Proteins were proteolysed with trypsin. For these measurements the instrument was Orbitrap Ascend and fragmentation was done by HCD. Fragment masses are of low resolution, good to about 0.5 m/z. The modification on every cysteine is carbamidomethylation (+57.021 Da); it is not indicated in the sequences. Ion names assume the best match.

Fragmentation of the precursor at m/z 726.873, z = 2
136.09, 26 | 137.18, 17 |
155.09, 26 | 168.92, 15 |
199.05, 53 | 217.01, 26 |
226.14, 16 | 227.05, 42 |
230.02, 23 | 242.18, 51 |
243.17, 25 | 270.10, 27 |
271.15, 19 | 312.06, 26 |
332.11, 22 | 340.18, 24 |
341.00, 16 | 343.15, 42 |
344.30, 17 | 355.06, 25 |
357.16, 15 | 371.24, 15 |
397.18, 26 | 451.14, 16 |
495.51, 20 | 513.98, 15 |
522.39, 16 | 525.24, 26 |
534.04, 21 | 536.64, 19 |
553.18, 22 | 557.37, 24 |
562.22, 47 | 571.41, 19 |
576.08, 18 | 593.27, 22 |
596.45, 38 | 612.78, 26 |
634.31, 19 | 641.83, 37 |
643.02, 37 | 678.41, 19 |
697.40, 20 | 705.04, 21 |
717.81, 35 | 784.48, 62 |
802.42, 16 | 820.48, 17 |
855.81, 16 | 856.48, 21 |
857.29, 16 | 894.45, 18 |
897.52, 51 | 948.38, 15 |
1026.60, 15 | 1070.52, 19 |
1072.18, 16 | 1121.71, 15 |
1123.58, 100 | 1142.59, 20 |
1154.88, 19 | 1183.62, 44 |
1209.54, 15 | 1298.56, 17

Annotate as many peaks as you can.
- 155.09: y1 +K(+8.01)
- 397.18: y3 +QN
- 525.24: y4 +Q
- 596.45: y5 +A
- 697.40: y6 +T
- 784.48: y7 +S
- 897.52: y8 +L
- 1026.60: y9 +E
- 513.98: y9^2
- 1123.58: y10 +P
- 562.22: y10^2
- 217.01: b2 +ES
- 1298.56: b12
- 199.05: b2-H2O
- 312.06: b3-H2O
- 717.81: p-H2O^2

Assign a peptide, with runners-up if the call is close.
ESLPELSTAQQNK(+8.01)
Estimated confidence: 0.99

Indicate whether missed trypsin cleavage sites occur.
There are none.

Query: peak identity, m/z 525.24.
Peak m/z 525.24 -> y4: the last 4 residues (QQNK), charge 1+.

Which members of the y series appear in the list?
y1, y3, y4, y5, y6, y7, y8, y9 and y10.